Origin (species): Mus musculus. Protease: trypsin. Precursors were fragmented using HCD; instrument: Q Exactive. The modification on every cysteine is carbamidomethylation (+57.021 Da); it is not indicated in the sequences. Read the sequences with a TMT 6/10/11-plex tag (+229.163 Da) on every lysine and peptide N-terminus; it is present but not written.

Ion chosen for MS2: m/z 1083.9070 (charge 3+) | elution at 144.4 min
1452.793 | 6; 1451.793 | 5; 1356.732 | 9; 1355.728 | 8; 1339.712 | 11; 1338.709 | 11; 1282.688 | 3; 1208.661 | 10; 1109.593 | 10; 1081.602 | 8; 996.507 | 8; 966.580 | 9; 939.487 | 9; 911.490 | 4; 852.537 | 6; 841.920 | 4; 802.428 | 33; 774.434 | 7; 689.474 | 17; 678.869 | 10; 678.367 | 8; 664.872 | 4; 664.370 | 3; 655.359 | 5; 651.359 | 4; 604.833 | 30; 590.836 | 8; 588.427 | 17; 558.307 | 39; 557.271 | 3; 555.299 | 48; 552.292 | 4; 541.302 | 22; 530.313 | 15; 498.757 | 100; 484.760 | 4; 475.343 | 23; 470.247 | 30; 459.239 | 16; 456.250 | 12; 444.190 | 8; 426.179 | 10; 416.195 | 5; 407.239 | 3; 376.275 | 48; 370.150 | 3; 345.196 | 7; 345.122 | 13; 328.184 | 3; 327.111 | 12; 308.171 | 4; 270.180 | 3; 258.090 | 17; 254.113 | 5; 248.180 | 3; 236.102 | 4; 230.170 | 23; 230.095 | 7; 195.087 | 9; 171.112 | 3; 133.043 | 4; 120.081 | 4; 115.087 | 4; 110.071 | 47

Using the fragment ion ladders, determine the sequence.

Precursor m/z 1083.9070, charge 3+, neutral mass 3248.699 Da.

Reading the y ions from the C-terminus, with water plus a proton (19.018) as the start:
y1 376.275: +357.257 = K(+229.16)
y2 475.343: +99.068 = V
y3 588.427: +113.084 = L/I
y4 689.474: +101.047 = T
y5 852.537: +163.063 = Y
y6 966.580: +114.043 = N
y7 1081.602: +115.022 = D
y? 1338.709: +257.107 = possibly A + W, or E + Q (order not shown)
y? 1451.793: +113.084 = L/I
Beyond the last y ion, up to the whole peptide (MH+): 1797.91 = an unread stretch

b series, N-terminal residue first, counted from a proton (1.007):
b1 345.196: +344.189 = D with the terminal +229.16
b2 459.239: +114.043 = N
b3 558.307: +99.068 = V
b4 655.359: +97.052 = P
b5 802.428: +147.069 = F
b6 939.487: +137.059 = H
b7 996.507: +57.020 = G
b8 1109.593: +113.086 = L/I
b9 1208.661: +99.068 = V
b10 1355.728: +147.067 = F
b11 1452.793: +97.065 = P

Between the cleavages of b 1452.793 and y 1451.793, by the precursor mass: 346.13 = possibly C(+57.02) + W (order not shown)

What the steps support is DNVPFHGLVFP[346.13 Da]L[257.107 Da]DNYTLVK; they leave the rest open. Any L could be I.

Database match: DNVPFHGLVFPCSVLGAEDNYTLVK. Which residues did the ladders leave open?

346.13 Da is C[Carbamidomethyl]SV, whose residues add up to 346.131.
257.107 Da is GAE, whose residues add up to 257.101.
Peptide mass: 3248.695 Da (calculated).

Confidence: 0.99
Peak identities:
  498.757 b7 2+
  555.299 b8 2+
  376.275 y1
  110.071 immonium H
  558.307 b3
  802.428 b5
  604.833 b9 2+
  470.247 b6 2+
  475.343 y2
  230.170 whole tag
  541.302 y7 2+
  588.427 y3
  689.474 y4
  258.090 int(PC)
  459.239 b2
  530.313 a3
  345.122 int(PCS)
  327.111 int(PCS-H2O)
  1339.712 y10 M+1
  1338.709 y10
  1208.661 b9
  678.869 b10 2+ M+1
  1109.593 b8
  939.487 b6
  966.580 y6
  1356.732 b10 M+1
  195.087 int(HG)
  1081.602 y7
  1355.728 b10
  444.190 int(PCSV)
  678.367 b10 2+
  996.507 b7
  230.095 int(PC-CO)
  774.434 a5
  345.196 b1
  852.537 y5
  1452.793 b11
  655.359 b4
  1451.793 y11
  120.081 immonium F
  651.359 int(PFHGLV)
  911.490 a6
  308.171 int(HGL)
  133.043 immonium C(cam)
  552.292 int(PFHGL)
  171.112 int(GL)
  407.239 int(HGLV)
  270.180 int(GLV)
  557.271 int(PCSVL)